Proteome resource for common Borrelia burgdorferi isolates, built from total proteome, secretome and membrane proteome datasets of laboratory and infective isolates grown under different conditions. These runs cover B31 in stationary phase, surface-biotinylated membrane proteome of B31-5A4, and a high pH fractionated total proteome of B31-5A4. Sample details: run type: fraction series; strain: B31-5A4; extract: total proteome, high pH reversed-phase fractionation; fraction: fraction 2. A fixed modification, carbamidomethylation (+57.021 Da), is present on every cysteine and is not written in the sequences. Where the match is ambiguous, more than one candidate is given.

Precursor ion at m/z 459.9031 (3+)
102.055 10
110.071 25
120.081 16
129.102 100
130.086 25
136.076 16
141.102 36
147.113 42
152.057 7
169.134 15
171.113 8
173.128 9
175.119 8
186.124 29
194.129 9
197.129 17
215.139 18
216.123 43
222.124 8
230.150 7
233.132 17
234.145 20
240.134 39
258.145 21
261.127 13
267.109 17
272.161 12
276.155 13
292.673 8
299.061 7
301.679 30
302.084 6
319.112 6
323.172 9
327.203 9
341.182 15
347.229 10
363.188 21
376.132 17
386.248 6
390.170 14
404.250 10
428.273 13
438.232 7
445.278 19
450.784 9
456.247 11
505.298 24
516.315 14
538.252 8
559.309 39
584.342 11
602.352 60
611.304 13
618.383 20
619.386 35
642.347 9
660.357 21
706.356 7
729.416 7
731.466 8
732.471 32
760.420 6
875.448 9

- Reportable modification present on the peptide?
  Yes, as follows: oxidation on M1.

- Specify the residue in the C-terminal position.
  Lysine, K.

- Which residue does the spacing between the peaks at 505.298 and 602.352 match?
  The residue mass of proline (P) is 97.053, which matches the gap of 97.054.

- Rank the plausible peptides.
  M[Oxidation]LELDGTPTKEK
Conf.: firm, 99%

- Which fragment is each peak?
  * 147.11 = y1
* 276.16 = y2
* 404.25 = y3
* 505.30 = y4
* 602.35 = y5
* 301.68 = y5++
* 760.42 = y7
* 875.45 = y8
* 438.23 = y8++
* 261.13 = b2
* 390.17 = b3
* 129.10 = y1-H2O
* 130.09 = y1-NH3
* 258.15 = y2-H2O
* 584.34 = y5-H2O
* 292.67 = y5-H2O++
* 197.13 = b2-CH4SO
* 611.30 = b6-CH4SO
* 233.13 = a2
* 327.20 = internal PTK
* 456.25 = internal PTKE
* 102.06 = imm E

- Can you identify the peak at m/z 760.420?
  m/z 760.420 is assigned as y7, that is, the last 7 residues (GTPTKEK), charge 1+.

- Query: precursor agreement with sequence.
  The error is +1.3 ppm relative to the theoretical m/z of 459.9025.

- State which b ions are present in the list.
  b2 and b3.

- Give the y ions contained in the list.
  y1, y2, y3, y4, y5, y7 and y8.